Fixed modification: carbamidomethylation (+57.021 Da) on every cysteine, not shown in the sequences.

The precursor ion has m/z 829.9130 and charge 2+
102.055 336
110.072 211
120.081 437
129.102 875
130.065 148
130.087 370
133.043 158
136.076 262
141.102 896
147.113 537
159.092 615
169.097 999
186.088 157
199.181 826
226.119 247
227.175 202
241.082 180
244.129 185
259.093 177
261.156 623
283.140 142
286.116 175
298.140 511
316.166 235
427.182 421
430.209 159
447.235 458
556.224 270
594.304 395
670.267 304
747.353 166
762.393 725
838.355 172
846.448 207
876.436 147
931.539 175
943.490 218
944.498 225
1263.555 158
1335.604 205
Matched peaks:
m/z 147.113: y1 +K
m/z 943.490: y9
m/z 186.088: b2 +AN
m/z 129.102: y1-H2O
m/z 130.087: y1-NH3
m/z 102.055: immonium E
m/z 110.072: immonium H
m/z 944.498: y9 iso1
Possible identities:
* ANAAGALM[Oxidation]HATVTTEGK [55%]
* KIADEKYNDTFWK as its M+1 isotope [5%]
The fragments do not clearly separate these candidates.

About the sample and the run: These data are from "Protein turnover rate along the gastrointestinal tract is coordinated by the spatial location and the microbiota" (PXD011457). The origin of the sample is Mus musculus. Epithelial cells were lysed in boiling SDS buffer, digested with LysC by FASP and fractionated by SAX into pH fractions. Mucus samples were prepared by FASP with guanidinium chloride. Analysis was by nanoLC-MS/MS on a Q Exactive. Recorded for this sample: fraction: SAX fraction pH 3. Fragmentation mode: HCD.